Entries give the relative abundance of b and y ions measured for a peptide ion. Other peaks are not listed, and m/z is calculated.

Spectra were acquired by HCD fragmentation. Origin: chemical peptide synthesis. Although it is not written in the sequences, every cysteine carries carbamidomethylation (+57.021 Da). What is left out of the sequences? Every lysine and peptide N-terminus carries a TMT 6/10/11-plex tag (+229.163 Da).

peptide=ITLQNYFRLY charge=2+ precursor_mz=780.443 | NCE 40
799.488;100 [b5]
343.254;88 [b1]
444.302;80 [b2]
685.445;75 [b4]
557.386;69 [b3]
1217.631;41 [y9]
633.364;39 [b8²⁺]
962.551;29 [b6]
1003.500;20 [y7]
451.266;17 [y3]
875.441;16 [y6]
1116.584;16 [y8]
598.335;14 [y4]
761.398;13 [y5]
295.165;12 [y2]
1109.619;12 [b7]
182.081;7 [y1]
689.906;5 [b9²⁺]

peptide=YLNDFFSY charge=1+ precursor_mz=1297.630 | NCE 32
735.387;100 [b4]
882.456;37 [b5]
393.234;32 [b1]
1029.524;26 [b6]
506.318;21 [b2]
620.361;14 [b3]
1116.556;12 [b7]

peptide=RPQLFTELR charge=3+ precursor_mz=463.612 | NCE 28
288.203;100 [y2]
551.316;100 [b7²⁺]
175.119;29 [y1]
486.795;14 [b6²⁺]
518.293;14 [y4]
607.858;7 [b8²⁺]
665.362;7 [y5]

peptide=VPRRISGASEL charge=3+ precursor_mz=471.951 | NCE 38
132.102;100 [y1]
641.875;50 [b10²⁺]
577.354;33 [b9²⁺]
329.239;30 [b1]
533.838;30 [b8²⁺]
498.319;25 [b7²⁺]
369.750;11 [b4²⁺]
291.700;5 [b3²⁺]
469.809;4 [b6²⁺]
543.307;4 [y10²⁺]
426.291;2 [b2]
582.393;2 [b3]
261.145;1 [y2]

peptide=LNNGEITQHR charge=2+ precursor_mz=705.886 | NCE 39
175.119;100 [y1]
757.404;65 [b5]
1068.518;45 [y9]
343.254;37 [b1]
654.368;30 [y5]
870.488;29 [b6]
971.536;23 [b7]
1236.653;23 [b9]
312.178;20 [y2]
840.432;19 [y7]
1099.594;17 [b8]
954.475;15 [y8]
457.297;14 [b2]
628.362;14 [b4]
541.284;13 [y4]